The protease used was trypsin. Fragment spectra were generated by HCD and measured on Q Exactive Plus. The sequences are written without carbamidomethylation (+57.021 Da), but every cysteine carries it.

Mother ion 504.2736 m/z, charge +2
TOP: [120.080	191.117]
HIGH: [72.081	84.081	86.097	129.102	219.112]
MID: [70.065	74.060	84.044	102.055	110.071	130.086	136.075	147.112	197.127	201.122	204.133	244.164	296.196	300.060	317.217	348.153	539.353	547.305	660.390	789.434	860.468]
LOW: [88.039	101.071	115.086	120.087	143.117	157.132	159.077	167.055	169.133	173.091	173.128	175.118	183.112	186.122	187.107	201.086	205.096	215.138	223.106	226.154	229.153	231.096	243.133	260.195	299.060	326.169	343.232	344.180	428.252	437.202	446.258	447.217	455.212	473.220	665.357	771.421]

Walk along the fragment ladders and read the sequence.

Precursor at m/z 504.2736 and 2+, hence neutral mass 1006.533 Da.

From the C-terminus, the y series, with water plus one proton (19.018) as its origin:
y1 147.112: +128.094 = K
y2 204.133: +57.021 = G
y3 317.217: +113.084 = L/I
y4 446.258: +129.041 = E
y5 547.305: +101.047 = T
y6 660.390: +113.085 = L/I
y7 789.434: +129.044 = E
y8 860.468: +71.034 = A
How far from the last y ion to MH+? 147.07 = F

For the b series, read from the N-terminus and start from a proton (1.007):
b2 219.112: +218.105 = possibly A + F (order not shown)
b3 348.153: +129.041 = E

The peptide FAELTELGK is the match, with a theoretical mass of 1006.534 Da. Telling L from I takes more than these masses.

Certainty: firm
Annotation: {"147.112": "y1", "204.133": "y2", "317.217": "y3", "446.258": "y4", "547.305": "y5", "660.390": "y6", "789.434": "y7", "860.468": "y8", "219.112": "b2", "348.153": "b3", "129.102": "y1-H2O", "130.086": "y1-NH3", "186.122": "y2-H2O", "187.107": "y2-NH3", "428.252": "y4-H2O", "771.421": "y7-H2O", "191.117": "a2", "173.091": "AE-CO internal", "197.127": "LT-H2O internal", "201.086": "AE internal", "215.138": "LT internal", "231.096": "TE internal", "243.133": "EL internal", "326.169": "ELT-H2O internal", "344.180": "ELT internal", "473.220": "ELTE internal", "74.060": "imm. T", "84.044": "imm. E-H2O", "84.081": "imm. K-NH3", "86.097": "imm. L/I", "102.055": "imm. E", "120.080": "imm. F"}